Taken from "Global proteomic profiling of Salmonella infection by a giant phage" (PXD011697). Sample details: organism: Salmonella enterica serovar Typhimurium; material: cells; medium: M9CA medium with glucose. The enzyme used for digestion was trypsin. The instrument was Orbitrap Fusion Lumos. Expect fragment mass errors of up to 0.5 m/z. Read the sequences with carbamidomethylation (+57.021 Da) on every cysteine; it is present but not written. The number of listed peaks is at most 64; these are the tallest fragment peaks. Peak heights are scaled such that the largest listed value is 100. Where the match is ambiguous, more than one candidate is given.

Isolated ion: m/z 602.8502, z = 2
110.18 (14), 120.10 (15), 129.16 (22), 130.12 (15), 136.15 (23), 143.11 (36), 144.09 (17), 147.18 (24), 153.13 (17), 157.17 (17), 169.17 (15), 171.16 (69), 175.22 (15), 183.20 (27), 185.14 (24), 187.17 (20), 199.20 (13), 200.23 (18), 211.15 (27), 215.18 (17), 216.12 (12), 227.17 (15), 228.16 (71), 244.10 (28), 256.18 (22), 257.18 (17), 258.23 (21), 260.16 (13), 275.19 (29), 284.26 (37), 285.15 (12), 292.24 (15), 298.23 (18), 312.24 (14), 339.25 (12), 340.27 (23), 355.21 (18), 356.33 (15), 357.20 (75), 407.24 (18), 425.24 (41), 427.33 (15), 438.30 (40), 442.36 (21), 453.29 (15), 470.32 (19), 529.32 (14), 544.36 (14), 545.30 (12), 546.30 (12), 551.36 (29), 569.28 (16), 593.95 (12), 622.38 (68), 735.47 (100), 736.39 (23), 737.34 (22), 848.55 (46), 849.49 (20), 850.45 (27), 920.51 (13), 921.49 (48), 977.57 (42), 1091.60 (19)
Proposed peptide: LNEIIALYQK
ID confidence: 0.65
Close rivals: INEIIALYQK, probability 0.30
Peak assignments, taking the likeliest candidate: y1-H2O at 129.16; immonium Y at 136.15; y1 at 147.18; a2 at 200.23; b2-NH3 at 211.15; b2 at 228.16; y2 at 275.19; b3-H2O at 339.25; b3-NH3 at 340.27; b3 at 357.20; y7²⁺ at 425.24; y3 at 438.30; a4 at 442.36; b4-NH3 at 453.29; b4 at 470.32; y9²⁺ at 546.30; y4 at 551.36; precursor-H2O²⁺ at 593.95; y5 at 622.38; y6 at 735.47; y6 13C at 736.39; y7 at 848.55; y7 13C at 849.49; y8 at 977.57; y9 at 1091.60